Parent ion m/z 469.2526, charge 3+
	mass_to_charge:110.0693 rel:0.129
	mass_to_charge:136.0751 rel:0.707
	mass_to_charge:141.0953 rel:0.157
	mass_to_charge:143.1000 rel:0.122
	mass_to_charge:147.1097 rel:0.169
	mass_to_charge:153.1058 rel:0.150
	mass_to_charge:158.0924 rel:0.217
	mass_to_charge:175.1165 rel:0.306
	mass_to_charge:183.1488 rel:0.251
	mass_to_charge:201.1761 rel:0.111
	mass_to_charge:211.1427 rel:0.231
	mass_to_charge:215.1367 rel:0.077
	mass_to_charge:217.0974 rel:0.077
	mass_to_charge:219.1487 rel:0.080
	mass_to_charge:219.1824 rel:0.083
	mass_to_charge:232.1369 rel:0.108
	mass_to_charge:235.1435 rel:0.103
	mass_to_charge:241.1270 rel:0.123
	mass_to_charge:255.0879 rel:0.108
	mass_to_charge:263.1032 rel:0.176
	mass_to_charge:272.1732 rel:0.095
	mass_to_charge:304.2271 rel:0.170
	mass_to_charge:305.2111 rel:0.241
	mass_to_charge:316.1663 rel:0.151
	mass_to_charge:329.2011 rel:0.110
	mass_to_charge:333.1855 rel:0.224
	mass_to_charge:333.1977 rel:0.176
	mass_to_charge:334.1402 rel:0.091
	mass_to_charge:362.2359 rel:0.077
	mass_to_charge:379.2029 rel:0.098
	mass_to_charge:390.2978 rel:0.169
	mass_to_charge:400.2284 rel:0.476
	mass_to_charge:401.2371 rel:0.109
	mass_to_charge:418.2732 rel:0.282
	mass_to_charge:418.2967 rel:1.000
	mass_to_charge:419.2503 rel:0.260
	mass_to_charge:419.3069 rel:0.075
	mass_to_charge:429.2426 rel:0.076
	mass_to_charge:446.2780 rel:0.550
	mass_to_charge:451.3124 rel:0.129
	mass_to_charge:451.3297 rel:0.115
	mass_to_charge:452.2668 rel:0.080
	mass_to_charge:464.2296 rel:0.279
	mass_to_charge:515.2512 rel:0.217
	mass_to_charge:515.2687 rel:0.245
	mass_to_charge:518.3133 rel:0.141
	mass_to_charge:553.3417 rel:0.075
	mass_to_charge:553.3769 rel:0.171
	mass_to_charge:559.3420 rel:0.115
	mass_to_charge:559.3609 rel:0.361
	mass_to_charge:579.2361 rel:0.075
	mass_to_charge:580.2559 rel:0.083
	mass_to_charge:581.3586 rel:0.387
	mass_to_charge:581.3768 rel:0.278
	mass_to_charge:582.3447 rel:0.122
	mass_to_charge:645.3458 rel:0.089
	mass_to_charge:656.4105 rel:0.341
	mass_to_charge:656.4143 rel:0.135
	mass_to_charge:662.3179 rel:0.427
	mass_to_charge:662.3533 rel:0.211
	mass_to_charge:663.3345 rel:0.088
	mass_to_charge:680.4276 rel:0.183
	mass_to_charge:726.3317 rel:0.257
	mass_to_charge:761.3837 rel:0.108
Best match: [iTRAQ8plex]-LYVFDAAM[Oxidation]R
Match confidence: 0.98
Mods: an iTRAQ 8-plex tag on the N-terminus and oxidation on M8
Formula: C57[13C]7H100N15[15N]O17S
Precursor mass error: -1.3 ppm
Matched intensity: 34%
Cleavages seen: 5 of 8
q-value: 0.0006
Measured neutral mass: 1404.736 Da
Residues whose order the peaks leave open: F4-D5, A6-M8
Annotation:
	mass_to_charge:110.0693 rel:0.129 annotation:none
	mass_to_charge:136.0751 rel:0.707 annotation:immonium Y
	mass_to_charge:141.0953 rel:0.157 annotation:none
	mass_to_charge:143.1000 rel:0.122 annotation:none
	mass_to_charge:147.1097 rel:0.169 annotation:none
	mass_to_charge:153.1058 rel:0.150 annotation:none
	mass_to_charge:158.0924 rel:0.217 annotation:y1-NH3
	mass_to_charge:175.1165 rel:0.306 annotation:y1
	mass_to_charge:183.1488 rel:0.251 annotation:none
	mass_to_charge:201.1761 rel:0.111 annotation:none
	mass_to_charge:211.1427 rel:0.231 annotation:none
	mass_to_charge:215.1367 rel:0.077 annotation:none
	mass_to_charge:217.0974 rel:0.077 annotation:none
	mass_to_charge:219.1487 rel:0.080 annotation:none
	mass_to_charge:219.1824 rel:0.083 annotation:none
	mass_to_charge:232.1369 rel:0.108 annotation:none
	mass_to_charge:235.1435 rel:0.103 annotation:none
	mass_to_charge:241.1270 rel:0.123 annotation:none
	mass_to_charge:255.0879 rel:0.108 annotation:none
	mass_to_charge:263.1032 rel:0.176 annotation:none
	mass_to_charge:272.1732 rel:0.095 annotation:none
	mass_to_charge:304.2271 rel:0.170 annotation:none
	mass_to_charge:305.2111 rel:0.241 annotation:whole tag
	mass_to_charge:316.1663 rel:0.151 annotation:none
	mass_to_charge:329.2011 rel:0.110 annotation:none
	mass_to_charge:333.1855 rel:0.224 annotation:none
	mass_to_charge:333.1977 rel:0.176 annotation:none
	mass_to_charge:334.1402 rel:0.091 annotation:internal-FDA
	mass_to_charge:362.2359 rel:0.077 annotation:none
	mass_to_charge:379.2029 rel:0.098 annotation:none
	mass_to_charge:390.2978 rel:0.169 annotation:a1
	mass_to_charge:400.2284 rel:0.476 annotation:y4-CH4SO
	mass_to_charge:401.2371 rel:0.109 annotation:none
	mass_to_charge:418.2732 rel:0.282 annotation:none
	mass_to_charge:418.2967 rel:1.000 annotation:b1
	mass_to_charge:419.2503 rel:0.260 annotation:none
	mass_to_charge:419.3069 rel:0.075 annotation:none
	mass_to_charge:429.2426 rel:0.076 annotation:none
	mass_to_charge:446.2780 rel:0.550 annotation:none
	mass_to_charge:451.3124 rel:0.129 annotation:none
	mass_to_charge:451.3297 rel:0.115 annotation:none
	mass_to_charge:452.2668 rel:0.080 annotation:none
	mass_to_charge:464.2296 rel:0.279 annotation:y4
	mass_to_charge:515.2512 rel:0.217 annotation:none
	mass_to_charge:515.2687 rel:0.245 annotation:none
	mass_to_charge:518.3133 rel:0.141 annotation:none
	mass_to_charge:553.3417 rel:0.075 annotation:none
	mass_to_charge:553.3769 rel:0.171 annotation:none
	mass_to_charge:559.3420 rel:0.115 annotation:none
	mass_to_charge:559.3609 rel:0.361 annotation:none
	mass_to_charge:579.2361 rel:0.075 annotation:none
	mass_to_charge:580.2559 rel:0.083 annotation:none
	mass_to_charge:581.3586 rel:0.387 annotation:b2
	mass_to_charge:581.3768 rel:0.278 annotation:none
	mass_to_charge:582.3447 rel:0.122 annotation:none
	mass_to_charge:645.3458 rel:0.089 annotation:none
	mass_to_charge:656.4105 rel:0.341 annotation:none
	mass_to_charge:656.4143 rel:0.135 annotation:none
	mass_to_charge:662.3179 rel:0.427 annotation:none
	mass_to_charge:662.3533 rel:0.211 annotation:none
	mass_to_charge:663.3345 rel:0.088 annotation:none
	mass_to_charge:680.4276 rel:0.183 annotation:b3
	mass_to_charge:726.3317 rel:0.257 annotation:y6
	mass_to_charge:761.3837 rel:0.108 annotation:none

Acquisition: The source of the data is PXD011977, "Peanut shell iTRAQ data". The sample was taken from Arachis hypogaea. Conditions of this sample: run type: fraction series; material: shell; extract: high-pH reversed-phase peptide fraction; itraq channels: mixed treatment conditions. Proteolytic enzyme: trypsin. The instrument was TripleTOF 5600.